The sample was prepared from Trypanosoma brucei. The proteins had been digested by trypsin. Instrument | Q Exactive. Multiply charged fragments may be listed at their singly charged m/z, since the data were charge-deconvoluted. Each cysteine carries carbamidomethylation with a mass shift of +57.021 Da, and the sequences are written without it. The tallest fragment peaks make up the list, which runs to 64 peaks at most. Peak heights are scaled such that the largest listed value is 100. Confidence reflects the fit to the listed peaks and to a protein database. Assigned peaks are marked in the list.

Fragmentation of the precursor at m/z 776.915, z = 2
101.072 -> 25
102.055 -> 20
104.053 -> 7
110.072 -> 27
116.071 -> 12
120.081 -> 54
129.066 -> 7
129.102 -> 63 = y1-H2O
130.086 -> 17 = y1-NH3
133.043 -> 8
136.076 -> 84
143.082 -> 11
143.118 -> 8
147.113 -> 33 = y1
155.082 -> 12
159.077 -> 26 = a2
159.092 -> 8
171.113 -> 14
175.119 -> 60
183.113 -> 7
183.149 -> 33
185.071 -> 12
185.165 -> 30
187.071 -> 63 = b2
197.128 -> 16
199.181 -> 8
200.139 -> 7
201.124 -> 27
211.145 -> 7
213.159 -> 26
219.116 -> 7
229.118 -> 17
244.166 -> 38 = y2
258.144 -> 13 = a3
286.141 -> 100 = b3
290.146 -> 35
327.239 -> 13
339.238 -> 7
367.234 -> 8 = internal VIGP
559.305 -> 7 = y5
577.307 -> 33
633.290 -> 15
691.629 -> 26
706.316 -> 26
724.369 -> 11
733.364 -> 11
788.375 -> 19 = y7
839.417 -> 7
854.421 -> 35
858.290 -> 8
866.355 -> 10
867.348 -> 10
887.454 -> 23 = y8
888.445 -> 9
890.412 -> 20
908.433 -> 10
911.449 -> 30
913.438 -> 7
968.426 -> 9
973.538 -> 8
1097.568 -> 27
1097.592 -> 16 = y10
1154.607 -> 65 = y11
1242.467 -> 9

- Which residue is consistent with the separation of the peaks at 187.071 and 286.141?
  The interval measures 99.070 and matches valine (V), residue mass 99.068.

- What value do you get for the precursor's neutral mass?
  Using (m/z − 1.00728) × 2, the mass is 1551.815 Da.

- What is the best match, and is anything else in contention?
  DAVIGPIVNDTVDPK
Certainty: 0.99

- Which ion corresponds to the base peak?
  m/z: 286.141 | Ion: b3 | Description: the first 3 residues (DAV), charge 1+

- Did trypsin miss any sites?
  The peptide contains none.

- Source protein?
  Enkurin domain-containing protein (TB927.1.990, Q4GZB9), residues 59 to 73.

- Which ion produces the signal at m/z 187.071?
  The ion at m/z 187.071 is b2, corresponding to the first 2 residues (DA), charge 1+.